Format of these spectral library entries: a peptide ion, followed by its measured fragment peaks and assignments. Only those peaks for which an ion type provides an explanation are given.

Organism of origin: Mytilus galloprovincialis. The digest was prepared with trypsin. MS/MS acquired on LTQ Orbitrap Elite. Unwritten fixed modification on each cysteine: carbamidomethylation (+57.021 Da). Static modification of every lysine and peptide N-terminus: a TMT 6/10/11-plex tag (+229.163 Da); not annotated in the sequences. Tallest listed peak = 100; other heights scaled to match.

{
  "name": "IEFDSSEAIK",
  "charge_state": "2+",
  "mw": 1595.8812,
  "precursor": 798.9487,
  "mass_to_charge": [315.259, 343.255, 376.275, 472.297, 489.359, 560.394, 619.362, 734.395, 863.504, 1037.492, 1108.529, 1125.590, 1254.626],
  "rel": [54, 65, 75, 67, 55, 24, 22, 100, 70, 76, 40, 38, 47],
  "ion": ["a1", "b1", "y1", "b2", "y2", "y3", "b3", "b4", "y6", "b7", "b8", "y8", "y9"]
}
ID confidence: confident, 99%

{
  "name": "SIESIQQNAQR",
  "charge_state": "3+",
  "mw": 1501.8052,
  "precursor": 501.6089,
  "mass_to_charge": [101.070, 102.054, 175.119, 230.170, 286.150, 303.177, 317.201, 402.290, 430.285, 471.229, 488.256, 531.332, 559.328, 599.291, 616.314, 618.362, 628.349, 646.360, 727.344, 731.446, 744.372, 759.438],
  "rel": [13, 4, 16, 17, 10, 9, 15, 10, 30, 7, 12, 13, 70, 8, 25, 15, 21, 100, 30, 10, 46, 15],
  "ion": ["Imm-Q", "Imm-E", "y1", "cleaved tag", "y2-NH3", "y2", "b1", "a2", "b2", "y4-NH3", "y4", "a3", "b3", "y5-NH3", "y5", "a4", "b4-H2O", "b4", "y6-NH3", "a5", "y6", "b5"]
}
ID confidence: confident, 99%